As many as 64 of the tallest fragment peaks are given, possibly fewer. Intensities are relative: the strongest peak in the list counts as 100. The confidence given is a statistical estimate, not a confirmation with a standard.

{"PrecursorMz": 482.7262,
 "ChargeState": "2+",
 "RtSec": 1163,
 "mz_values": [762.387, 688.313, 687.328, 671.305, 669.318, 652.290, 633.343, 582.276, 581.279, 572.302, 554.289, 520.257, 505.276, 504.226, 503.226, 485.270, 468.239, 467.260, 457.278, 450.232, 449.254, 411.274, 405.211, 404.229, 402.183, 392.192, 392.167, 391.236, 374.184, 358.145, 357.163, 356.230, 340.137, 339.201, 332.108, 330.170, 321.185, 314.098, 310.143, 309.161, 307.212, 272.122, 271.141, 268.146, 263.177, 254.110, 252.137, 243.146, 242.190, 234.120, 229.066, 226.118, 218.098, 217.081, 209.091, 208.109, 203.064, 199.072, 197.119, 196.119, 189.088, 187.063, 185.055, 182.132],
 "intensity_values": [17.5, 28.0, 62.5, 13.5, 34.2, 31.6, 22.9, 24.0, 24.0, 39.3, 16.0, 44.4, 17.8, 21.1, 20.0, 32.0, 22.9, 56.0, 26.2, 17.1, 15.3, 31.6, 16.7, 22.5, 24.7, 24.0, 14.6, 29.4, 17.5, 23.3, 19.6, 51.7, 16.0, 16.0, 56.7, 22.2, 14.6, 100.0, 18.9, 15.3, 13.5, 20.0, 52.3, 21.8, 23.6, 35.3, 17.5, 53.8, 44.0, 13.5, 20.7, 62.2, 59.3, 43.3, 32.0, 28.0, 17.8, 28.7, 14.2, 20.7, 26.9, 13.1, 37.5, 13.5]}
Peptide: DSELKNMQ
Confidence: almost certain
PTMs: none | Molecular formula: C38H65N11O16S | Calculated monoisotopic mass: 963.4331 Da | Explained intensity: 29% | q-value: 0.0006
Ion assignments: 314.10 -> b3-H2O+, 687.33 -> b6+, 332.11 -> b3+, 356.23 -> int LKN, 520.26 -> y4+, 185.06 -> b2-H2O+, 669.32 -> b6-H2O+, 485.27 -> int ELKN, 633.34 -> y5+, 330.17 -> int SEL, 503.23 -> y4-NH3+, 203.06 -> b2+, 762.39 -> y6+, 392.17 -> y3+

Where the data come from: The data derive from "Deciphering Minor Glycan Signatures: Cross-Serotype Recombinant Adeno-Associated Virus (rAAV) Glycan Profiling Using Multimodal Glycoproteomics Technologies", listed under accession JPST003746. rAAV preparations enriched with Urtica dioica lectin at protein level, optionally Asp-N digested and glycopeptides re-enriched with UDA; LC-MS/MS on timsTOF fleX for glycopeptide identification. Conditions of this sample: organism: adeno-associated virus (recombinant vector); strain: AAV serotype 5; material: purified recombinant AAV vector preparation. Proteins were cut into peptides with Asp-N. The instrument used was timsTOF fleX MALDI-2.